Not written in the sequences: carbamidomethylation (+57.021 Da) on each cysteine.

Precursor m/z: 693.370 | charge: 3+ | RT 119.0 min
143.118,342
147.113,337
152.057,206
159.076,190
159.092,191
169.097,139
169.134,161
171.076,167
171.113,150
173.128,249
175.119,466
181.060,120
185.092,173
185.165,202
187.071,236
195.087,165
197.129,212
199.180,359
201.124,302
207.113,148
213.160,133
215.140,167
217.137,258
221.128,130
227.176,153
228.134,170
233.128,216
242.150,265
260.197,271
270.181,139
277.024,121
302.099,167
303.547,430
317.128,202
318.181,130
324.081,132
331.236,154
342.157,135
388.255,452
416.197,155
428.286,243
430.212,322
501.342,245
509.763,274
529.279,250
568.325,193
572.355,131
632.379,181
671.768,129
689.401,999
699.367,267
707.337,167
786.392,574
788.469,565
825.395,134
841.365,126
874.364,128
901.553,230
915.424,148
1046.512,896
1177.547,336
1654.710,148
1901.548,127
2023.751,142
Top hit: ILFGHMSPYMIVGMIGAIK
Confidence: very high, 99%
Lower-ranked matches: none
Modified residues: none | Formula: C97H156N22O22S3 | Calculated mass: 2077.0927 Da | Intensity explained: 52% | Bonds covered: 14 of 18 | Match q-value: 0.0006 | Precursor neutral mass: 2077.088 Da
Ion assignments: 143.118 is int(IG-CO) | 147.113 is y1 | 171.113 is int(IG) | 185.092 is int(SP) | 185.165 is int(IV-CO) | 195.087 is int(GH) | 199.180 is a2 | 213.160 is int(IV) | 227.176 is b2 | 242.150 is int(IGA) | 260.197 is y2 | 270.181 is int(IVG) | 318.181 is int(LFG) | 331.236 is y3 | 342.157 is int(FGH) | 388.255 is y4 | 501.342 is y5 | 568.325 is b5 | 632.379 is y6 | 689.401 is y7 | 699.367 is b6 | 786.392 is b7 | 788.469 is y8 | 901.553 is y9 | 1046.512 is b9 | 1177.547 is b10

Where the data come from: The sample was sourced from Staphylococcus aureus. Recorded for this sample: strain: SA191REV (sequence type 239); material: cells; medium: LB. Peptides were produced with trypsin as the protease. Spectra were acquired on Q Exactive HF.